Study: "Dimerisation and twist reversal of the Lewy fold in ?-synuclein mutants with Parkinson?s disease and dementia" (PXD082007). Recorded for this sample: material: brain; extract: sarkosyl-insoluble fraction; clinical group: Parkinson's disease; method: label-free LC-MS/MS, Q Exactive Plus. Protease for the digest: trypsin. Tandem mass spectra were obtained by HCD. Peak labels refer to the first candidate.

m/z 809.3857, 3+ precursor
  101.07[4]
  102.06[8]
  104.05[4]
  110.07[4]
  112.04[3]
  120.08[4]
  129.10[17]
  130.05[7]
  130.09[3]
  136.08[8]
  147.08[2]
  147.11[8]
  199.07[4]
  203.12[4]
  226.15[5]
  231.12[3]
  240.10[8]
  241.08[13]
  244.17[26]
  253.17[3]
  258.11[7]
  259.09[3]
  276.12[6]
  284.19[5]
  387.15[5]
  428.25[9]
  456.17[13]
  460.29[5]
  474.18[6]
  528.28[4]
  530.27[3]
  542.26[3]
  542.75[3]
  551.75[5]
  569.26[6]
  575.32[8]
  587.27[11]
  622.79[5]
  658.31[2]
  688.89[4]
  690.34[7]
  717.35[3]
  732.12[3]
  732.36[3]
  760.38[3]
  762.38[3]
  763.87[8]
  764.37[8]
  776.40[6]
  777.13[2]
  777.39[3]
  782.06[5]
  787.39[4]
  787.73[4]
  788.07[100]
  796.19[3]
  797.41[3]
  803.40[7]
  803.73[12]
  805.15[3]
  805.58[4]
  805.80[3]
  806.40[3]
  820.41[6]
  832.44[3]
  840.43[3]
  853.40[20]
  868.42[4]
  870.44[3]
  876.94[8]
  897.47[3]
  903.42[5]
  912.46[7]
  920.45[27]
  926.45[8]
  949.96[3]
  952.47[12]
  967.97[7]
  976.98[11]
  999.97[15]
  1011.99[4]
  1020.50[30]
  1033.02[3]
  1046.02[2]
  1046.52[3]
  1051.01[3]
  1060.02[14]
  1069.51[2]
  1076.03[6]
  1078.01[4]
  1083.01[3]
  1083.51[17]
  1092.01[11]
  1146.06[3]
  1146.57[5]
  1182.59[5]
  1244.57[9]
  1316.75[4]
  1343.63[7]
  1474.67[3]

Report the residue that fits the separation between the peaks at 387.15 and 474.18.
The distance between the peaks is 87.03, which fits the residue mass of serine (S), 87.03.

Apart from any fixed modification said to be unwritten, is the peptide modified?
Yes. On the peptide: acetylation on the N-terminus and carbamidomethylation on C6.

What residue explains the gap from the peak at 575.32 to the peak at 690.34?
The gap amounts to 115.02; the matching residue is aspartate (D) at residue mass 115.03.

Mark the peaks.
- 147.11: y1
- 460.29: y4
- 575.32: y5
- 690.34: y6
- 853.40: y7
- 952.47: y8
- 1083.51: y9
- 542.26: y9^2+
- 1182.59: y10
- 776.40: y14^2+
- 840.43: y15^2+
- 920.45: y16^2+
- 976.98: y17^2+
- 1020.50: y18^2+
- 130.05: b1
- 259.09: b2
- 387.15: b3
- 474.18: b4
- 587.27: b5
- 551.75: b9^2+
- 1244.57: b11
- 622.79: b11^2+
- 1343.63: b12
- 1474.67: b13
- 787.39: b14^2+
- 129.10: y1-H2O
- 130.09: y1-NH3
- 732.36: y13-NH3^2+
- 967.97: y17-H2O^2+
- 1011.99: y18-NH3^2+
- 1076.03: y19-NH3^2+
- 241.08: b2-H2O
- 456.17: b4-H2O
- 569.26: b5-H2O
- 542.75: b9-H2O^2+
- 102.06: a1
- 203.12: internal VM-CO
- 231.12: internal VM
- 240.10: internal EQ-H2O
- 258.11: internal EQ
- 101.07: Imm-Q
- 104.05: Imm-M
- 136.08: Imm-Y

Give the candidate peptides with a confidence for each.
(+42.01)-SEQSIC(+57.02)QARAAVMVYDDANKK
Assignment confidence: 99%
Competing matches: none close

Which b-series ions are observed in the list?
b1, b2, b3, b4, b5, b9, b11, b12, b13 and b14.

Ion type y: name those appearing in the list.
y1, y4, y5, y6, y7, y8, y9, y10, y14, y15, y16, y17 and y18.